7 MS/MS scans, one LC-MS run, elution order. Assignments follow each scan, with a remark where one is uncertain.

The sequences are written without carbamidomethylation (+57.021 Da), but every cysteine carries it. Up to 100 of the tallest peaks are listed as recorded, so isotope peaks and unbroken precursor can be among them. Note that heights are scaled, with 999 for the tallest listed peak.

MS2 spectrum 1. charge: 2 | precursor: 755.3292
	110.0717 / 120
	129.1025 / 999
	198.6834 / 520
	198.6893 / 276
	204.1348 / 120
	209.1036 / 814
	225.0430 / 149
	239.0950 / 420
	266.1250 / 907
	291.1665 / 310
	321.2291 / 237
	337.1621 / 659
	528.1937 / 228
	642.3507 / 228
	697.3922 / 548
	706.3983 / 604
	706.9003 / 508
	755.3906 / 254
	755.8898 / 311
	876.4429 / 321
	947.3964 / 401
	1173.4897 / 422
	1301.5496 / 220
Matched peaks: 110.0717 immonium H, 209.1036 b2, 266.1250 b3, 291.1665 y3, 337.1621 b4, 528.1937 int PEGED, 947.3964 y9, 1173.4897 y11, 1301.5496 y13
Possible sequences:
- AHGAPEPEGEDEKSG, probability 0.90
Molecular formula: C61H92N18O27
Calculated mass: 1508.6379 Da
Cleavage: one end was not made by the enzyme
Order not shown by the fragments: A1-H2, P5-E6, P7-E12, K13-G15

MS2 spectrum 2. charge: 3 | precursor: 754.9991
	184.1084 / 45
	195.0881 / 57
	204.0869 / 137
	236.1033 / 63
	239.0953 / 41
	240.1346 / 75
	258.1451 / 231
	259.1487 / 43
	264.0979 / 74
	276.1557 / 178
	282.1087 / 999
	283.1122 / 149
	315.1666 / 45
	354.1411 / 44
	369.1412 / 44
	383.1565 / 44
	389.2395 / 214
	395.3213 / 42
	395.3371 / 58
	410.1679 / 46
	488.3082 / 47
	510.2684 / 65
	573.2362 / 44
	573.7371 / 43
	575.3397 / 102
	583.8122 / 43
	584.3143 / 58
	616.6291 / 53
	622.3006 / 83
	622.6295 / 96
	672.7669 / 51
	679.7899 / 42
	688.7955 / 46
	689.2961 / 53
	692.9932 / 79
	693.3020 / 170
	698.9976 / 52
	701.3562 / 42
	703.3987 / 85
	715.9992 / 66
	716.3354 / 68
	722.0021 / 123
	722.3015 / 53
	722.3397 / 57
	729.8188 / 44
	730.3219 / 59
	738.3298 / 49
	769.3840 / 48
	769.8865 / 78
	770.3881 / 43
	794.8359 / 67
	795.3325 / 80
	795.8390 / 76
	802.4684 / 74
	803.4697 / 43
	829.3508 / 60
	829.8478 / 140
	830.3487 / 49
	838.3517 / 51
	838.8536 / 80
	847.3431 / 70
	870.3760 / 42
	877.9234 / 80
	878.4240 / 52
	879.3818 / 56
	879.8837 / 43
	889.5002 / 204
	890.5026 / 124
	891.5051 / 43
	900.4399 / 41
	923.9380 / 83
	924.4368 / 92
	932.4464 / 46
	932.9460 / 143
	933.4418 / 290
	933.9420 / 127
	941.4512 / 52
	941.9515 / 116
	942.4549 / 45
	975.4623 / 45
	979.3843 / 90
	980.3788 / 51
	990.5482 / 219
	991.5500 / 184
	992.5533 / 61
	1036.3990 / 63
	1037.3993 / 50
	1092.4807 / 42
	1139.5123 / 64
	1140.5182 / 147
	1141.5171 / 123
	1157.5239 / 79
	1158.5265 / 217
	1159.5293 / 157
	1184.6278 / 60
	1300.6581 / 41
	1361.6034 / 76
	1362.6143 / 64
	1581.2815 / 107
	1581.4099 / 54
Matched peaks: 195.0881 int GH, 258.1451 y2-H2O, 259.1487 y2-H2O M+1, 276.1557 y2, 282.1087 b3-H3PO4, 283.1122 b3-H3PO4 M+1, 315.1666 int SVQ, 354.1411 int SEH, 389.2395 y3, 410.1679 b4-H3PO4, 488.3082 y4, 575.3397 y5, 583.8122 y11-H2O++, 584.3143 y11-H2O++ M+1, 703.3987 y6, 769.3840 y14++, 769.8865 y14++ M+1, 770.3881 y14++ M+2, 794.8359 b15-H3PO4++, 795.3325 b15-H3PO4++ M+1, 795.8390 b15-H3PO4++ M+2, 802.4684 y7, 803.4697 y7 M+1, 838.3517 b16-H3PO4++, 838.8536 b16-H3PO4++ M+1, 889.5002 y8, 890.5026 y8 M+1, 891.5051 y8 M+2, 932.4464 y17-H2O++, 932.9460 y17-NH3++, 933.4418 y17-NH3++ M+1, 933.9420 y17-NH3++ M+2, 941.4512 y17++, 941.9515 y17++ M+1, 942.4549 y17++ M+2, 979.3843 b9-H3PO4, 990.5482 y9, 991.5500 y9 M+1, 992.5533 y9 M+2, 1036.3990 b10-H3PO4, 1037.3993 b10-H3PO4 M+1, 1184.6278 y11
Possible sequences:
- S(+79.97)PDQSEHTDGHTSVQSVIEK picked at isotope +2, probability 0.99
Molecular formula: C89H142N27O40P
Calculated mass: 2259.9645 Da
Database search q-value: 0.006
Order not shown by the fragments: S1-D3, Q4-E6, H7-D9, G10-H11, E19-K20

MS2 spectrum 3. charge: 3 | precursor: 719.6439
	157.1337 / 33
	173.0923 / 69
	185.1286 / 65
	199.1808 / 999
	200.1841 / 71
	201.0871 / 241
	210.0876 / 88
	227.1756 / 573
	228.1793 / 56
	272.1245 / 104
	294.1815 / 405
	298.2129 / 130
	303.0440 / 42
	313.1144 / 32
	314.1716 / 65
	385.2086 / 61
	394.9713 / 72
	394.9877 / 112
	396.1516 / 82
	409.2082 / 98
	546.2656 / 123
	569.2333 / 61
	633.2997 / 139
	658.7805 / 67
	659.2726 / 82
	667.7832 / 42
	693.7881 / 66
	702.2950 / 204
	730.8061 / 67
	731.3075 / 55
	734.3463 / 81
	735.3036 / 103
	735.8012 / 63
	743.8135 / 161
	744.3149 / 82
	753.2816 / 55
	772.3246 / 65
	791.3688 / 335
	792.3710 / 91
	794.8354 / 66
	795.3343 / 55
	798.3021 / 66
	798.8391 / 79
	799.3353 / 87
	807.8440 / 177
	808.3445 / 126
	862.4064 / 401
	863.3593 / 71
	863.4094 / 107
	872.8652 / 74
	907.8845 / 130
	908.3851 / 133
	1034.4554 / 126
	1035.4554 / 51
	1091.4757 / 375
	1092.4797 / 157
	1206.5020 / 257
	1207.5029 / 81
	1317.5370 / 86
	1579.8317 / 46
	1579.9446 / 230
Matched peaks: 157.1337 int LA-CO, 173.0923 int AE-CO, 185.1286 int LA, 199.1808 a2, 200.1841 a2 M+1, 201.0871 int AE, 227.1756 b2, 228.1793 b2 M+1, 272.1245 int AEA, 294.1815 y2, 298.2129 b3, 314.1716 int LAE, 385.2086 int LAEA, 409.2082 y3, 546.2656 y4, 633.2997 y5, 658.7805 y13-H2O++, 659.2726 y13-NH3++, 667.7832 y13++, 702.2950 y14-H3PO4++, 734.3463 y6, 791.3688 y7, 792.3710 y7 M+1, 862.4064 y8, 863.4094 y8 M+1, 1034.4554 y10, 1035.4554 y10 M+1, 1091.4757 y11, 1092.4797 y11 M+1, 1206.5020 y12, 1207.5029 y12 M+1, 1317.5370 y13-NH3
Possible sequences:
- LLAEAGTS(+79.97)QDGGDAGTSHDFK, probability 0.95
Molecular formula: C86H134N25O38P
Calculated mass: 2155.9059 Da
Cleavage: one end was not made by the enzyme
Order not shown by the fragments: E4-S8, G12-D13, F20-K21

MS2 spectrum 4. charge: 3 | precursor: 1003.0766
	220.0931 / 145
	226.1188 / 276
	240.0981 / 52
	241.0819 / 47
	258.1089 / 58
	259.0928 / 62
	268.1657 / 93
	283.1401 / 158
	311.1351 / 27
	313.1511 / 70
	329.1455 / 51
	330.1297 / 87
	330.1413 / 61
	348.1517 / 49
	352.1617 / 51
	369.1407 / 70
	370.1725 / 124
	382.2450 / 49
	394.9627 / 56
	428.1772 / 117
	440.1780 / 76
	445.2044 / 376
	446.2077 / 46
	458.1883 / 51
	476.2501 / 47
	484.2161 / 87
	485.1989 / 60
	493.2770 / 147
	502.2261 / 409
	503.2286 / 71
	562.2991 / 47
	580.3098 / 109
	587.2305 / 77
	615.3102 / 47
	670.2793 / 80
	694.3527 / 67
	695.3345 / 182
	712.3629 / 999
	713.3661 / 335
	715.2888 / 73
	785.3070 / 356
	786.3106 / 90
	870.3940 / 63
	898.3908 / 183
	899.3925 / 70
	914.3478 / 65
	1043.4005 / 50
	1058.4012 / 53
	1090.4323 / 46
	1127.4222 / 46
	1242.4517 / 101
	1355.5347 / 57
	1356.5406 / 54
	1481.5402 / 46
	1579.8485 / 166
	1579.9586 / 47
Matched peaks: 220.0931 y2, 226.1188 int PQ, 240.0981 int EQ-H2O, 241.0819 int EE-H2O, 258.1089 int EQ, 259.0928 int EE, 268.1657 int PLG, 283.1401 int GPQ, 311.1351 b4-H2O, 313.1511 int PQS, 329.1455 b4, 330.1297 int AEE, 330.1413 y3-H2O, 348.1517 y3, 370.1725 int GPQS, 428.1772 y4-NH3, 440.1780 b5-H2O, 445.2044 y4, 446.2077 y4 M+1, 458.1883 b5, 484.2161 y5-H2O, 485.1989 y5-NH3, 493.2770 int PLGPQ, 502.2261 y5, 503.2286 y5 M+1, 580.3098 int PLGPQS, 587.2305 b6, 615.3102 y6, 670.2793 int PRGDED, 694.3527 y7-H2O, 695.3345 y7-NH3, 712.3629 y7, 713.3661 y7 M+1, 715.2888 b7
Possible sequences:
- GAAEEEQQDSGS(+79.97)EPRGDEDDIPLGPQSN, probability 0.45
- GAAEEEQQDS(+79.97)GSEPRGDEDDIPLGPQSN, probability 0.45

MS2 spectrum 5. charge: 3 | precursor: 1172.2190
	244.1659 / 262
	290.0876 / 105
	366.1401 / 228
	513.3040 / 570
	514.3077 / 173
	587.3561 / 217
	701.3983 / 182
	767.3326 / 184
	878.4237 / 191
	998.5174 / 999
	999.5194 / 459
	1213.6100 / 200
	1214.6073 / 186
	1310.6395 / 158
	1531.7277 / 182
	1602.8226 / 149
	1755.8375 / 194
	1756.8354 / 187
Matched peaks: 244.1659 y2, 513.3040 y5, 514.3077 y5 M+1, 878.4237 y17++, 998.5174 y10, 999.5194 y10 M+1, 1213.6100 y12, 1214.6073 y12 M+1, 1755.8375 y17, 1756.8354 y17 M+1
Possible sequences:
- SQEELS(+79.97)PSPPLLNPSTPQSTESQPTTGEPATPK picked at isotope +2, probability 0.25
- SQEELSPS(+79.97)PPLLNPSTPQSTESQPTTGEPATPK picked at isotope +2, probability 0.20
- S(+79.97)QEELSPSPPLLNPSTPQSTESQPTTGEPATPK picked at isotope +2, probability 0.05

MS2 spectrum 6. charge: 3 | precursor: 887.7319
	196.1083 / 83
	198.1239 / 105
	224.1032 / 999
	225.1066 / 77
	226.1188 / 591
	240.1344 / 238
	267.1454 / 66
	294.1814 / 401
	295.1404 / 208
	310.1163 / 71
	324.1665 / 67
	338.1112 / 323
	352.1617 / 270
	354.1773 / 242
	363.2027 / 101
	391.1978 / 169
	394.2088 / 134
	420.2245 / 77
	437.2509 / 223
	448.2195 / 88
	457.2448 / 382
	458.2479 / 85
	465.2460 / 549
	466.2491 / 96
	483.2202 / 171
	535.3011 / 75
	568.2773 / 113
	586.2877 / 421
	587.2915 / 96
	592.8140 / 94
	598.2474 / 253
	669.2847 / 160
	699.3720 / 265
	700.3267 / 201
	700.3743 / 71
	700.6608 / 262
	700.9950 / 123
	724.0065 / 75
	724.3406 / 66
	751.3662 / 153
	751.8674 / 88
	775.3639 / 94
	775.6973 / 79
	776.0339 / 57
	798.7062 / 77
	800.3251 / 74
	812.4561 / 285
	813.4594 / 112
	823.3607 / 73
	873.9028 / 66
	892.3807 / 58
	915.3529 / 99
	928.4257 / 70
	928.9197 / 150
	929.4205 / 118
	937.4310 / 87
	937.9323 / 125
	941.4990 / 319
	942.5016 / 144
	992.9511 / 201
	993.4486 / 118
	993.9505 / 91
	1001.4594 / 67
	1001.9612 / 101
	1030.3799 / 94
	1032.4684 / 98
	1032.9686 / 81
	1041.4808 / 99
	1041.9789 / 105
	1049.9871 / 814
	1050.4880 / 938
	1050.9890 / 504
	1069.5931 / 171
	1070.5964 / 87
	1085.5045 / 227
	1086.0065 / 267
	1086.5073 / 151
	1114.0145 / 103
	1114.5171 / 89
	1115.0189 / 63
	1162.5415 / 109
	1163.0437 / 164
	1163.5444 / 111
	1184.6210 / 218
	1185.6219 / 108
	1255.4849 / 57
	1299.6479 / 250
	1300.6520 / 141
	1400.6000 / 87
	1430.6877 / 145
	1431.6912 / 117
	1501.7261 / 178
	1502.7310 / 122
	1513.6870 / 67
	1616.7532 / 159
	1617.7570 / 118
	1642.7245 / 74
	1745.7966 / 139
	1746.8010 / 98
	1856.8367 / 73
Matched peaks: no ion series assigned
Possible sequences: not identified

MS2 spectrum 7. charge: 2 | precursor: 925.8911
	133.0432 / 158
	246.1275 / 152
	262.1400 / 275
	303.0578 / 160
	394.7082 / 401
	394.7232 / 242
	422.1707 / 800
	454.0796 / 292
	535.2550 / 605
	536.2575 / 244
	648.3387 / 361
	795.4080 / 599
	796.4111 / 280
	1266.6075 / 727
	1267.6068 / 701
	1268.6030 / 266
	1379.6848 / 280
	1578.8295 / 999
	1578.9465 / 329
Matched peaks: 133.0432 immonium C(cam), 262.1400 y2, 422.1707 y3, 454.0796 b4-H2O, 535.2550 y4, 536.2575 y4 M+1, 648.3387 y5, 795.4080 y6, 796.4111 y6 M+1, 1266.6075 y11, 1267.6068 y11 M+1, 1268.6030 y11 M+2, 1379.6848 y12
Possible sequences:
- S(+79.97)GSCLGGDEIFLLCDK, probability 0.50
- SGS(+79.97)CLGGDEIFLLCDK, probability 0.40

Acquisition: Sampled organism(s): Homo sapiens. The sample: strain: U2OS; material: cells; genotype: stable HA-RelA expression; treatment: etoposide; dose: 50 µM; time: 60 min; medium: DMEM with 10% FBS; extract: anti-HA RelA immunoprecipitation, TiO2 phosphopeptide enrichment. The digestion used trypsin. Peptides were fragmented with HCD and the spectra were recorded on Q Exactive HF.